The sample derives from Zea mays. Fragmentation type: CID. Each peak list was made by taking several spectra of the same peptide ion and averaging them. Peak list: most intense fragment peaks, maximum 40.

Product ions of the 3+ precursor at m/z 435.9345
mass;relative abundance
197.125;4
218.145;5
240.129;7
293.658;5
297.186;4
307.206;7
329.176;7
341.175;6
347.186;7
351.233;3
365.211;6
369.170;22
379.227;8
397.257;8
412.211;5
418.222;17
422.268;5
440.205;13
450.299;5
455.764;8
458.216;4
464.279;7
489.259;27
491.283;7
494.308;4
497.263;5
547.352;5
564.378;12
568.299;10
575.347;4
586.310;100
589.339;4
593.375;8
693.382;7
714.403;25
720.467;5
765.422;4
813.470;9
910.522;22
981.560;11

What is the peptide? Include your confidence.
{"KPVAPVKPAAEAK": "99%"}

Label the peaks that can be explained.
197.13 → internal-PV
218.15 → y2
240.13 → internal-PAA
293.66 → y6^2+
297.19 → internal-KPA
307.21 → b3-18
329.18 → y3-18
347.19 → y3
365.21 → internal-PVAP
369.17 → internal-PAAE
379.23 → b4-17
418.22 → y4
422.27 → internal-PVKP
440.21 → internal-PAAEA
455.76 → y9^2+
464.28 → internal-PVAPV
489.26 → y5
491.28 → y10^2+
568.30 → y6-18
575.35 → b6-17
586.31 → y6
589.34 → y12^2+
714.40 → y7
720.47 → b7
813.47 → y8
910.52 → y9
981.56 → y10

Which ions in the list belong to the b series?
b7.